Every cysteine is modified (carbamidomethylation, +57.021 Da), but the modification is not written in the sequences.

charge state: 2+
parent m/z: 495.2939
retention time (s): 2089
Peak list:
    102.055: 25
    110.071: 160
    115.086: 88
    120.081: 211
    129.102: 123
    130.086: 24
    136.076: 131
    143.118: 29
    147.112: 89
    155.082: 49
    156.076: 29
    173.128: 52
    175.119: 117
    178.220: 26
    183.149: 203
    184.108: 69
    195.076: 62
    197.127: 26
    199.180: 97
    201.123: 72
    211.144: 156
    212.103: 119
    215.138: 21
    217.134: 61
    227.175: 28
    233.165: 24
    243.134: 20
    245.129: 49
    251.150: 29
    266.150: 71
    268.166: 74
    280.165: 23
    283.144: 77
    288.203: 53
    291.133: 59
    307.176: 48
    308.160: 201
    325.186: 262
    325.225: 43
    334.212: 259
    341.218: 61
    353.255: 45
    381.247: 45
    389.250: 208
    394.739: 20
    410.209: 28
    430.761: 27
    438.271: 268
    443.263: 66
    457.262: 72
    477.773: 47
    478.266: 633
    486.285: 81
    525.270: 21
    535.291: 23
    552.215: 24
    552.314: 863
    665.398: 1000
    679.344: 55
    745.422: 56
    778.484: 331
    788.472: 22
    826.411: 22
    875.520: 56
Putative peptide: NPLIYTLR
Estimated confidence: 60%
Other candidates: NPIIYTLR, probability 35%
I/L variants: identical fragment masses.
Precursor neutral mass: 988.573 Da
What each peak is, taking the likeliest candidate:
- 136.076: imm(Y)
- 175.119: y1
- 183.149: internal PL-CO
- 184.108: a2
- 195.076: b2-NH3
- 197.127: internal TL-H2O
- 199.180: internal LI-CO
- 211.144: internal PL
- 212.103: b2
- 215.138: internal TL
- 227.175: internal LI
- 288.203: y2
- 307.176: b3-H2O
- 308.160: b3-NH3
- 325.186: b3
- 389.250: y3
- 438.271: b4
- 486.285: parent-H2O++
- 535.291: y4-NH3
- 552.314: y4
- 665.398: y5
- 778.484: y6

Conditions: Tandem mass spectra were obtained on Orbitrap Fusion ETD by means of HCD fragmentation. Material: synthetic peptides.